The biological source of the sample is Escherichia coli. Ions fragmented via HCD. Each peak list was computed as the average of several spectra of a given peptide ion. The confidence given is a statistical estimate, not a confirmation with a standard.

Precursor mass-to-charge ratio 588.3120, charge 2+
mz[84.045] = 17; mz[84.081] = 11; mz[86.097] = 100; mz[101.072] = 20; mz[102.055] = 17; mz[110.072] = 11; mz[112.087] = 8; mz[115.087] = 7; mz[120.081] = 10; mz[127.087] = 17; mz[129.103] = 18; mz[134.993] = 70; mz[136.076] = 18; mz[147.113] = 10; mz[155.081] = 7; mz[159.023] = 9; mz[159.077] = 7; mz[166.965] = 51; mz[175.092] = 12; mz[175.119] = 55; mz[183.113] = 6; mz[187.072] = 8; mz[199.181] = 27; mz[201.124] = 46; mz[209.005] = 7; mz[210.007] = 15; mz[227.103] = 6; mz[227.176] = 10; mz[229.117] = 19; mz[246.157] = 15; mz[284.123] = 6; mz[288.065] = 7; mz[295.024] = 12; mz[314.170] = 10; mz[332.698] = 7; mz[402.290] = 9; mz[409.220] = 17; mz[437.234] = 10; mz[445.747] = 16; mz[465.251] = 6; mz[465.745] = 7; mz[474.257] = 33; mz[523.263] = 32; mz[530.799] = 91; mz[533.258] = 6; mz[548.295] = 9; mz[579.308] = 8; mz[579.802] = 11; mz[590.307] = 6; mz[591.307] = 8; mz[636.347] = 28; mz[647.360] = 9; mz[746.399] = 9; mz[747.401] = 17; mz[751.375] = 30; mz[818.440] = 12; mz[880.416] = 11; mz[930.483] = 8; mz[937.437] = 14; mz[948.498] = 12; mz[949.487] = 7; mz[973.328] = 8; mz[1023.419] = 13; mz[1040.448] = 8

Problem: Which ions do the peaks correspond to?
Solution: 175.12 = y1 +R, 332.70 = y5++, 445.75 = y7++ +PE, 474.26 = y8++ +G, 530.80 = y9++ +L, 229.12 = b2 +DL, 548.30 = y4-NH3, 647.36 = y5-NH3, 437.23 = y7-NH3++, 930.48 = y8-NH3, 465.25 = y8-H2O++, 465.75 = y8-NH3++, 201.12 = a2, 579.31 = prec-H2O++, 579.80 = prec-NH3++, 284.12 = int GPE, 84.05 = imm E-H2O, 86.10 = imm L/I, 102.06 = imm E, 112.09 = imm R-NH3, 120.08 = imm F

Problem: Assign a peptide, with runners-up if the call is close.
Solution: DLGPEVSFRR
Estimated confidence: 99%

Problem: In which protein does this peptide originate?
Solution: Probable anaerobic dimethyl sulfoxide reductase chain YnfG (ynfG, P0AAJ1), residues 29 to 38.

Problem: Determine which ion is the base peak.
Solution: That peak, m/z 86.097, is imm L/I: the immonium ion of leucine or isoleucine.